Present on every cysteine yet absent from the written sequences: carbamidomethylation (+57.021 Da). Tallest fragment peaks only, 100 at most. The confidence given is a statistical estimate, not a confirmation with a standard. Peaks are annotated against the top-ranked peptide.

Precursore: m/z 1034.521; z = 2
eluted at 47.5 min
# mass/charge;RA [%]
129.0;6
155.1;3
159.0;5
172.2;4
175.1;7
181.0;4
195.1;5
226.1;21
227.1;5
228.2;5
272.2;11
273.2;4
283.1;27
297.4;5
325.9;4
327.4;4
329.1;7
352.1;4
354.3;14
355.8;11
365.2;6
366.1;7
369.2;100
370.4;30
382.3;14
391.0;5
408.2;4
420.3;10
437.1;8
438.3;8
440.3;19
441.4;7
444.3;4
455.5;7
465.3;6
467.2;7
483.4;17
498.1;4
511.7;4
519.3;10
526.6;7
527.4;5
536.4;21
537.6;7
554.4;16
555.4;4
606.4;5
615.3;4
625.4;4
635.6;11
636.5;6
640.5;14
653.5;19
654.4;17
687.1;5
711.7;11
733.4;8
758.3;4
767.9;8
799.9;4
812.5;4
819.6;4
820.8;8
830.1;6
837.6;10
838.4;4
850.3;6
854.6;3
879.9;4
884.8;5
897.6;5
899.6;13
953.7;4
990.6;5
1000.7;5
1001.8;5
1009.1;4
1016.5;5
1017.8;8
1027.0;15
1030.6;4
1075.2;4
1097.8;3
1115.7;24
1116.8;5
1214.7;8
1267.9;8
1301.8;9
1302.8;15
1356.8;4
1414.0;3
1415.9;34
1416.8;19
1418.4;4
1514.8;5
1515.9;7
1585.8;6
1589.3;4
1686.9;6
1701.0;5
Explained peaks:
m/z 175.1: y1+
m/z 272.2: y2+
m/z 369.2: y3+
m/z 440.3: y4+
m/z 640.5: y6+
m/z 711.7: y7+
m/z 812.5: y8+
m/z 899.6: y9+
m/z 1000.7: y10+
m/z 1115.7: y11+
m/z 1214.7: y12+
m/z 1301.8: y13+
m/z 1415.9: y14+
m/z 1514.8: y15+
m/z 1585.8: y16+
m/z 1686.9: y17+
m/z 155.1: b2+
m/z 283.1: b3+
m/z 382.3: b4+
m/z 483.4: b5+
m/z 554.4: b6+
m/z 653.5: b7+
m/z 854.6: b9+
m/z 953.7: b10+
m/z 365.2: b4-NH3+
m/z 465.3: b5-H2O+
m/z 536.4: b6-H2O+
m/z 635.6: b7-H2O+
m/z 837.6: b9-NH3+
m/z 354.3: a4+
m/z 455.5: a5+
m/z 625.4: a7+
m/z 370.4: y3+ M+1
m/z 441.4: y4+ M+1
m/z 555.4: b6+ M+1
m/z 838.4: b9-NH3+ M+1
m/z 1116.8: y11+ M+1
m/z 1416.8: y14+ M+1
Possible identities:
1) GPQVTAVNSVDTSTAEAAPPR (prob. 99%)
Modifications: none
Elemental formula: C86H142N26O33
Theoretical neutral mass: 2067.0233 Da
Intensity explained: 58%
Cleavages seen: 18 of 20
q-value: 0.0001
Observed mass: 2067.027 Da
Stretches of unproven order: G1-P2, E16-A17

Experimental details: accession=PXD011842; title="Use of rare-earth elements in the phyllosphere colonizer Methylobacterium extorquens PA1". Species: Methylorubrum extorquens PA1. Recorded for this sample: strain: PA1; material: bacterial cells. The digestion used trypsin. These are HCD spectra acquired on Orbitrap Fusion. Fragment tolerance: 0.5 m/z.